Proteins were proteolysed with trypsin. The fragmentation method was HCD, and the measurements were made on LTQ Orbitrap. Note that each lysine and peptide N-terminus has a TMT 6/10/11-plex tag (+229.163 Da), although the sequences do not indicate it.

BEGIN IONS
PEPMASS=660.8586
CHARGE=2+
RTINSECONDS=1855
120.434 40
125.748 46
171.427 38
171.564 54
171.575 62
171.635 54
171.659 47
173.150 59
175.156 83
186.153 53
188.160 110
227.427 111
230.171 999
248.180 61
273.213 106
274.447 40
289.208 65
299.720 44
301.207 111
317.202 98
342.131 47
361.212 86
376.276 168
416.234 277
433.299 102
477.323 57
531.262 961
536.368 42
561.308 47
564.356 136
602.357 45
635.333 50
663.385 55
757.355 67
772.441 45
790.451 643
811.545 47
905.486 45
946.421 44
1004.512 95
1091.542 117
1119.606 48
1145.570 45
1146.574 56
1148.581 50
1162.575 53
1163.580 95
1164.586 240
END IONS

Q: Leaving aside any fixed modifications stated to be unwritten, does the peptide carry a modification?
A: No, none to report.

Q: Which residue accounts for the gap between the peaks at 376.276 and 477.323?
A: The spacing of 101.047 matches threonine (T), whose residue mass is 101.048.

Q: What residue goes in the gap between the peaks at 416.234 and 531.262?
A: Measured gap 115.028 versus residue mass 115.027: a match to aspartate (D).

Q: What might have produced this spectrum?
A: ADDPESTK (near certain, 99%)

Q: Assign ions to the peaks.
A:
ion	m/z
y1	376.276
y2	477.323
y3	564.356
y5	790.451
y6	905.486
b1	301.207
b2	416.234
b3	531.262
b5	757.355
y5-H2O	772.441
a1	273.213
int. DPE	342.131
cleaved tag	230.171

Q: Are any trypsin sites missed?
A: Missed cleavages: none.

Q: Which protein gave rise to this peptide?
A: Ubiquitin-protein ligase E3B (UBE3B, Q7Z3V4), residues 63 to 70.